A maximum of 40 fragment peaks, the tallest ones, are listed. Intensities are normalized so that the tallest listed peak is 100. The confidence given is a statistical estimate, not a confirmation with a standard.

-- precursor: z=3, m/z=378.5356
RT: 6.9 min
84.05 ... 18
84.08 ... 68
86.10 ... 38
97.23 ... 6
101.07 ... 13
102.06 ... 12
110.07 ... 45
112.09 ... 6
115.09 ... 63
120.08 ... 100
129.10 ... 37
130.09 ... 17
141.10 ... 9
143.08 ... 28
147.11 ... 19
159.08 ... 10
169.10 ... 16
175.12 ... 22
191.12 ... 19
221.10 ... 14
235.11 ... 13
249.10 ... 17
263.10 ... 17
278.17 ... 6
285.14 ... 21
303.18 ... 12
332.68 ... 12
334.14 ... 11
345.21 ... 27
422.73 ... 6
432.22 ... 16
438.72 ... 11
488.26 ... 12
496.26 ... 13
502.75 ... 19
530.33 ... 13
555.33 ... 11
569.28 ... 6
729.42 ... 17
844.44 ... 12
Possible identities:
1) AAFDAQGKPTK (confidence 99%)
Mods: none; Calculated monoisotopic mass: 1132.5877 Da; Error: -2.4 ppm; Bonds covered: 6 of 10; Residues whose order the peaks leave open: A5-Q6, G7-K8, P9-T10
Fragment matches: imm. Q-NH3 84.05, imm. K-NH3 84.08, imm. Q 101.07, a2 115.09, imm. F 120.08, y1-H2O 129.10, y1-NH3 130.09, b2 143.08, y1 147.11, internal-AFD 334.14, y3 345.21, y8++ 422.73, y9++ 496.26, y5 530.33, y7 729.42, y8 844.44

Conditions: The sample analysed here came from Myxococcus xanthus DK 1622. Conditions of this sample: strain: DK1622 derivative. The proteins underwent trypsin digestion. Data acquired on Q Exactive.